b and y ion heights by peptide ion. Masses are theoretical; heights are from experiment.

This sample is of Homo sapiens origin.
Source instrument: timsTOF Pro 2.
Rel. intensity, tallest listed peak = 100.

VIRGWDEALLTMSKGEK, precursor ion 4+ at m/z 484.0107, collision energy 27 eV
```
#1 Mz 333.177 Int 63 = y3
#2 Mz 369.261 Int 27 = b3
#3 Mz 447.242 Int 66 = y8 2+
#4 Mz 461.272 Int 32 = y4
#5 Mz 503.784 Int 49 = y9 2+
#6 Mz 548.304 Int 39 = y5
#7 Mz 577.322 Int 37 = b10 2+
#8 Mz 612.362 Int 27 = b5
#9 Mz 661.337 Int 25 = y12 2+
#10 Mz 679.344 Int 29 = y6
#11 Mz 727.389 Int 24 = b6
#12 Mz 780.392 Int 100 = y7
#13 Mz 829.440 Int 16 = b15 2+
#14 Mz 856.431 Int 41 = b7
#15 Mz 893.476 Int 39 = y8
#16 Mz 927.468 Int 29 = b8
```

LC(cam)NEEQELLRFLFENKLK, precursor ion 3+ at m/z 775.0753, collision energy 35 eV
```
#1 Mz 274.122 Int 30 = b2
#2 Mz 502.335 Int 36 = y4
#3 Mz 517.208 Int 100 = b4
#4 Mz 597.853 Int 86 = y9 2+
#5 Mz 631.377 Int 68 = y5
#6 Mz 643.314 Int 46 = b10 2+
#7 Mz 646.250 Int 20 = b5
#8 Mz 654.395 Int 45 = y10 2+
#9 Mz 716.848 Int 82 = b11 2+
#10 Mz 773.390 Int 7 = b12 2+
#11 Mz 775.459 Int 36 = y12 2+
#12 Mz 778.446 Int 41 = y6
#13 Mz 839.488 Int 62 = y13 2+
#14 Mz 891.530 Int 38 = y7
#15 Mz 903.351 Int 51 = b7
#16 Mz 904.009 Int 66 = y14 2+
#17 Mz 968.467 Int 64 = b15 2+
#18 Mz 968.531 Int 79 = y15 2+
#19 Mz 1016.435 Int 27 = b8
#20 Mz 1025.552 Int 98 = y16 2+
#21 Mz 1038.598 Int 51 = y8
#22 Mz 1089.057 Int 45 = b17 2+
#23 Mz 1105.567 Int 46 = y17 2+
#24 Mz 1129.519 Int 37 = b9
#25 Mz 1194.699 Int 33 = y9
```

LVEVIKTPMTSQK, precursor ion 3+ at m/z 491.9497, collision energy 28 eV
```
#1 Mz 342.202 Int 47 = b3
#2 Mz 346.176 Int 67 = y6 2+
#3 Mz 362.203 Int 16 = y3
#4 Mz 441.271 Int 41 = b4
#5 Mz 460.747 Int 42 = y8 2+
#6 Mz 463.251 Int 44 = y4
#7 Mz 517.289 Int 55 = y9 2+
#8 Mz 554.355 Int 49 = b5
#9 Mz 556.823 Int 5 = b10 2+
#10 Mz 566.823 Int 64 = y10 2+
#11 Mz 594.292 Int 52 = y5
#12 Mz 631.345 Int 100 = y11 2+
#13 Mz 680.879 Int 63 = y12 2+
#14 Mz 691.344 Int 90 = y6
#15 Mz 783.497 Int 21 = b7
#16 Mz 792.392 Int 74 = y7
#17 Mz 920.487 Int 57 = y8
#18 Mz 1033.571 Int 52 = y9
#19 Mz 1132.639 Int 20 = y10
```

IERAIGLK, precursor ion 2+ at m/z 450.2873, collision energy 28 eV
```
#1 Mz 260.197 Int 18 = y2
#2 Mz 317.218 Int 21 = y3
#3 Mz 399.235 Int 9 = b3
#4 Mz 430.302 Int 11 = y4
#5 Mz 470.272 Int 15 = b4
#6 Mz 501.340 Int 15 = y5
#7 Mz 583.356 Int 23 = b5
#8 Mz 640.378 Int 100 = b6
#9 Mz 657.441 Int 13 = y6
#10 Mz 753.462 Int 51 = b7
#11 Mz 786.483 Int 31 = y7
```

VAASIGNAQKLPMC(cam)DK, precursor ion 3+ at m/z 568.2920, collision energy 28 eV
```
#1 Mz 329.182 Int 16 = b4
#2 Mz 382.177 Int 19 = y6 2+
#3 Mz 422.170 Int 17 = y3
#4 Mz 470.764 Int 17 = b10 2+
#5 Mz 545.773 Int 12 = y9 2+
#6 Mz 553.211 Int 6 = y4
#7 Mz 602.794 Int 19 = y10 2+
#8 Mz 613.330 Int 12 = b7
#9 Mz 631.305 Int 45 = y11 2+
#10 Mz 650.264 Int 32 = y5
#11 Mz 684.367 Int 17 = b8
#12 Mz 687.847 Int 29 = y12 2+
#13 Mz 721.368 Int 10 = b14 2+
#14 Mz 731.363 Int 32 = y13 2+
#15 Mz 763.348 Int 26 = y6
#16 Mz 766.882 Int 100 = y14 2+
#17 Mz 802.400 Int 85 = y15 2+
#18 Mz 812.426 Int 9 = b9
#19 Mz 891.443 Int 12 = y7
#20 Mz 940.521 Int 13 = b10
#21 Mz 1019.501 Int 11 = y8
#22 Mz 1090.538 Int 7 = y9
#23 Mz 1204.581 Int 14 = y10
#24 Mz 1261.603 Int 9 = y11
#25 Mz 1374.687 Int 2 = y12
```

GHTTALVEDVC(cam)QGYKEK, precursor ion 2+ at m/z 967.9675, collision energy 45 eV
```
#1 Mz 397.183 Int 100 = b4
#2 Mz 468.220 Int 61 = b5
#3 Mz 924.442 Int 55 = b9
#4 Mz 1011.493 Int 72 = y8
#5 Mz 1023.511 Int 86 = b10
#6 Mz 1538.752 Int 48 = y13
#7 Mz 1639.800 Int 33 = y14
```

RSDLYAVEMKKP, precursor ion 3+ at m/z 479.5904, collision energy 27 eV
```
#1 Mz 252.154 Int 23 = y4 2+
#2 Mz 359.167 Int 82 = b3
#3 Mz 366.210 Int 63 = y6 2+
#4 Mz 401.728 Int 33 = y7 2+
#5 Mz 403.214 Int 44 = b7 2+
#6 Mz 472.251 Int 71 = b4
#7 Mz 503.301 Int 45 = y4
#8 Mz 597.315 Int 52 = y10 2+
#9 Mz 632.344 Int 29 = y5
#10 Mz 635.315 Int 46 = b5
#11 Mz 661.350 Int 40 = b11 2+
#12 Mz 706.352 Int 100 = b6
#13 Mz 731.412 Int 13 = y6
#14 Mz 802.449 Int 27 = y7
#15 Mz 805.420 Int 36 = b7
#16 Mz 934.463 Int 73 = b8
#17 Mz 965.512 Int 20 = y8
#18 Mz 1193.598 Int 26 = b10
```